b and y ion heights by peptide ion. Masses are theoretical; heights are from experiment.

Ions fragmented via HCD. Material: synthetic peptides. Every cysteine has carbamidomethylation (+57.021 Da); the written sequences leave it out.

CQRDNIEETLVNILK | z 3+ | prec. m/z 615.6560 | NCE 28
147.11	24	y1
187.14	11	y3 2+
260.20	20	y2
289.10	4	b2
337.64	48	b5 2+
350.24	10	y6 2+
373.28	6	y3
394.18	39	b6 2+
400.77	4	y7 2+
445.20	10	b3
458.70	52	b7 2+
487.32	45	y4
523.22	28	b8 2+
560.22	3	b4
573.75	22	b9 2+
586.39	87	y5
630.29	8	b10 2+
674.27	100	b5
679.82	3	b11 2+
699.48	46	y6
736.84	3	b12 2+
778.94	8	y13 2+
787.35	68	b6
793.39	7	b13 2+
800.52	78	y7
916.39	35	b7
929.57	100	y8
1045.44	14	b8
1058.61	50	y9
1146.48	7	b9

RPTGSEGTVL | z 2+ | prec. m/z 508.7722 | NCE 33
132.10	27	y1
231.17	14	y2
254.16	4	b2
314.66	3	b6 2+
343.17	4	b7 2+
355.21	2	b3
393.69	11	b8 2+
443.22	2	b9 2+
499.26	7	b5
628.30	19	b6
685.33	23	b7
786.37	100	b8
885.44	36	b9

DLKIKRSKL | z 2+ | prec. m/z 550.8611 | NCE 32
229.12	5	b2
260.20	3	y2
347.23	3	y3
357.21	9	b3
436.81	69	y7 2+
470.30	13	b4
485.31	42	b8 2+
493.35	62	y8 2+
503.33	10	y4
631.42	60	y5
744.51	100	y6
754.49	4	b6
872.60	30	y7

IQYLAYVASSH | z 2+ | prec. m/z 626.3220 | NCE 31
156.08	100	y1
242.15	74	b2
243.11	17	y2
330.14	18	y3
401.18	31	y4
405.21	29	b3
500.25	17	y5
518.30	4	b4
663.31	21	y6
734.35	33	y7
847.43	22	y8
1010.49	40	y9

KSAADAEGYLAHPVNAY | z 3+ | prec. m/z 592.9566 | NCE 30
182.08	100	y1
216.13	2	b2
253.12	20	y2
272.64	1	b6 2+
287.17	2	b3
337.16	3	b7 2+
358.21	4	b4
365.67	2	b8 2+
367.16	2	y3
473.24	11	b5
539.26	1	b11 2+
544.27	15	b6
563.28	6	y5
607.79	28	b12 2+
656.32	6	b13 2+
673.32	9	b7
700.34	3	y6
705.85	23	b14 2+
730.34	25	b8
762.88	81	b15 2+
771.38	6	y7
798.39	71	b16 2+
884.46	5	y8
893.40	19	b9
1006.48	3	b10
1047.53	1	y9
1077.52	11	b11
1104.55	2	y10
1214.58	14	b12

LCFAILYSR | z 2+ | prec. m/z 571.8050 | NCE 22
175.12	1	y1
262.15	6	y2
274.12	60	b2
421.19	12	b3
425.21	15	y3
435.25	2	y7 2+
492.23	15	b4
515.26	21	y8 2+
538.30	28	y4
605.31	12	b5
651.38	22	y5
718.40	6	b6
722.42	30	y6
869.49	100	y7
881.46	2	b7
1029.52	7	y8

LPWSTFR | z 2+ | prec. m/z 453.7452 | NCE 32
175.12	13	y1
211.14	6	b2
322.19	3	y2
397.20	57	y6 2+
423.24	8	y3
510.27	79	y4
696.35	100	y5
793.40	30	y6

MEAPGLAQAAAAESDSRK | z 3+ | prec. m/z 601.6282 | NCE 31
147.11	8	y1
261.09	74	b2
296.66	2	y5 2+
332.13	23	b3
390.25	14	y3
396.70	3	y7 2+
432.21	3	y8 2+
467.73	2	y9 2+
503.25	4	y10 2+
505.27	3	y4
567.28	3	y11 2+
592.30	14	y5
599.29	3	b6
602.80	13	y12 2+
659.34	5	y13 2+
670.32	2	b7
687.85	17	y14 2+
721.35	13	y6
736.38	100	y15 2+
771.90	37	y16 2+
792.38	16	y7
798.38	3	b8
836.42	8	y17 2+
863.42	18	y8
934.46	17	y9
1005.50	14	y10
1082.53	2	b12
1133.55	9	y11
1204.59	7	y12
1374.70	2	y14

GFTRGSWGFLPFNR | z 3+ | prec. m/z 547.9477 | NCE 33
175.12	5	y1
205.10	2	b2
267.15	26	y4 2+
289.16	3	y2
323.69	2	y5 2+
436.23	11	y3
462.25	1	b4
533.28	100	y4
606.30	2	b6
646.37	10	y5
719.37	3	y12 2+
792.38	3	b7
849.40	16	b8
996.47	23	b9
1109.55	3	b10

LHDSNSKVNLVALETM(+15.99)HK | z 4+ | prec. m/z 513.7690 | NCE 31
147.11	11	y1
221.10	1	y5 3+
251.15	67	b2
266.63	10	y4 2+
284.17	24	y2
331.15	2	y5 2+
366.18	13	b3
387.69	24	y6 2+
391.21	2	y10 3+
423.21	13	y7 2+
431.21	11	y3
441.23	8	b8 2+
453.21	3	b4
498.25	69	b9 2+
529.29	2	y9 2+
532.25	52	y4
541.29	23	b15 3+
554.79	100	b10 2+
567.25	14	b5
601.31	18	y16 3+
604.33	25	b11 2+
635.84	2	y11 2+
639.84	26	b12 2+
646.99	10	y17 3+
654.28	16	b6
661.30	71	y5
774.38	44	y6
845.42	68	y7
881.45	10	b8
944.49	8	y8
953.48	2	b17 2+
995.49	3	b9

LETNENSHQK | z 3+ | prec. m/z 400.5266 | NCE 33
147.11	63	y1
243.13	73	b2
275.17	56	y2
307.16	8	y5 2+
412.23	70	y3
428.70	41	y7 2+
479.22	27	y8 2+
499.26	76	y4
587.27	15	b5
613.31	95	y5
742.35	100	y6
856.39	79	y7
957.44	9	y8

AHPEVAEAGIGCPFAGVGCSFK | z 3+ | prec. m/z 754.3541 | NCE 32
147.11	6	y1
209.10	8	b2
294.18	2	y2
367.68	2	b7 2+
381.21	5	y3
403.20	4	b8 2+
431.71	8	b9 2+
435.20	1	b4
488.25	4	b10 2+
534.27	6	b5
535.26	22	y10 2+
541.24	2	y4
598.27	18	y5
605.30	5	b6
615.28	2	y11 2+
697.33	6	y6
734.35	14	b7
754.36	100	y7
805.38	10	b8
825.39	27	y8
862.41	54	b9
972.46	14	y9
975.49	13	b10
1032.51	15	b11
1069.51	56	y10
1192.54	9	b12
1229.54	5	y11
1286.57	9	y12

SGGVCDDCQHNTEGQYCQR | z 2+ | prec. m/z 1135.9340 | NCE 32
175.12	22	y1
202.08	14	b3
303.18	17	y2
463.21	33	y3
576.21	12	b6
626.27	33	y4
646.78	15	y10 2+
691.24	19	b7
790.82	20	y12 2+
811.35	100	y6
848.33	27	y13 2+
940.39	37	y7
985.86	28	y15 2+
1041.44	54	y8
1116.38	30	b10
1155.48	100	y9
1230.43	15	b11
1292.54	68	y10
1331.47	17	b12
1460.52	13	b13
1580.63	17	y12

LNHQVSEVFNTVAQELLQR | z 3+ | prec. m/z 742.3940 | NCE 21
175.12	18	y1
303.18	27	y2
365.19	1	b3
393.73	6	y6 2+
416.26	32	y3
429.25	8	y7 2+
454.24	6	b8 2+
478.78	7	y8 2+
493.25	2	b4
527.77	7	b9 2+
529.35	17	y4
584.79	13	b10 2+
586.33	6	y10 2+
592.32	6	b5
635.31	61	b11 2+
658.39	23	y5
659.86	6	y11 2+
679.35	2	b6
684.85	24	b12 2+
720.37	15	b13 2+
784.40	8	b14 2+
786.45	35	y6
808.39	6	b7
848.92	15	b15 2+
857.48	100	y7
905.46	12	b16 2+
907.46	16	b8
956.55	20	y8
962.00	5	b17 2+
1026.03	5	b18 2+
1054.53	8	b9
1056.55	1	y18 2+
1057.60	8	y9
1168.57	4	b10
1171.64	6	y10
1269.62	4	b11
1318.71	1	y11
1368.69	3	b12
1439.73	2	b13